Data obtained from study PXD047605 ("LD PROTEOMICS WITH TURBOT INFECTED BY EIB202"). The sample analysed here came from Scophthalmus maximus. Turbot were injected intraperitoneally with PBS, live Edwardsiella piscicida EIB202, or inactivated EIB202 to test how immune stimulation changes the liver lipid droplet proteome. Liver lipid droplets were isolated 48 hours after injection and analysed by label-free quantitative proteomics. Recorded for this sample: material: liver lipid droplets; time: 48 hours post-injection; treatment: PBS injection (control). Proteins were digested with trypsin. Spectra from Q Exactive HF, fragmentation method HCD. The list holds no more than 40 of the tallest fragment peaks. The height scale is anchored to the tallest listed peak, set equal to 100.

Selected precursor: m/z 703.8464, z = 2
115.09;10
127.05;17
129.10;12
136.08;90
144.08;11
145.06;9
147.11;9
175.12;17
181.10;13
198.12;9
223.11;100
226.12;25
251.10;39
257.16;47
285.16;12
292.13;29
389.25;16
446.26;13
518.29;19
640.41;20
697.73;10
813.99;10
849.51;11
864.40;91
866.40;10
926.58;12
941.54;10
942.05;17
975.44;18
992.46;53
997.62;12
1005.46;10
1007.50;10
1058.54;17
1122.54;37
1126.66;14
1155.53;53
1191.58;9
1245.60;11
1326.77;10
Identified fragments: 129.10: y1-H2O, 144.08: a1, 147.11: y1, 257.16: a2, 285.16: b2, 446.26: y4, 1007.50: y9, 1058.54: y10-CH4SO, 1122.54: y10
Ranked matches: {"(cam)-NLDM(ox)DSIVAEVK": 0.25}